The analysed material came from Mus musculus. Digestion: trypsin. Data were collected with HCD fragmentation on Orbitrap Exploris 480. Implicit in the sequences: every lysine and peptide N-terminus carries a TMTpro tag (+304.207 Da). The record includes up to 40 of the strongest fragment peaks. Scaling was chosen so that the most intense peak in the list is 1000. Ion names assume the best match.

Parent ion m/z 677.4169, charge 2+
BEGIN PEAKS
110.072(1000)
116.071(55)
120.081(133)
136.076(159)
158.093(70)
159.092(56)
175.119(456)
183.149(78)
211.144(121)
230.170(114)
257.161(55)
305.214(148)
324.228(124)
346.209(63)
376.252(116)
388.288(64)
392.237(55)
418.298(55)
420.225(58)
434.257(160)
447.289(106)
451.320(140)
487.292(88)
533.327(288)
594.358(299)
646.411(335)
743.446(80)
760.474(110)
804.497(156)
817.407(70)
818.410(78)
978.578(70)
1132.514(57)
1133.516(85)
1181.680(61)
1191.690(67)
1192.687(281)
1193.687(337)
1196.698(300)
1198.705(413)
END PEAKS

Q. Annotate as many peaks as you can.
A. 175.119 [y_1 +R] | 760.474 [y_6] | 978.578 [y_8 +AF] | 376.252 [b_1 +A] | 447.289 [b_2 +A] | 594.358 [b_3 +F] | 804.497 [b_5 +PL] | 158.093 [y_1-NH3] | 257.161 [y_2-NH3] | 420.225 [y_3-NH3] | 743.446 [y_6-NH3] | 324.228 [internal-PLL] | 487.292 [internal-PLLY] | 120.081 [immonium F] | 136.076 [immonium Y] | 305.214 [tag ion]

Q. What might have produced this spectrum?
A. AAFPLLYVR (prob. 99%)

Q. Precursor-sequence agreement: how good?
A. Calculated m/z: 677.4143; error: +3.8 ppm.

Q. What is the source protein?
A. eEF1A lysine and N-terminal methyltransferase (Mettl13, Q91YR5), residues 631 to 639.

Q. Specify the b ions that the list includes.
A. b1, b2, b3 and b5.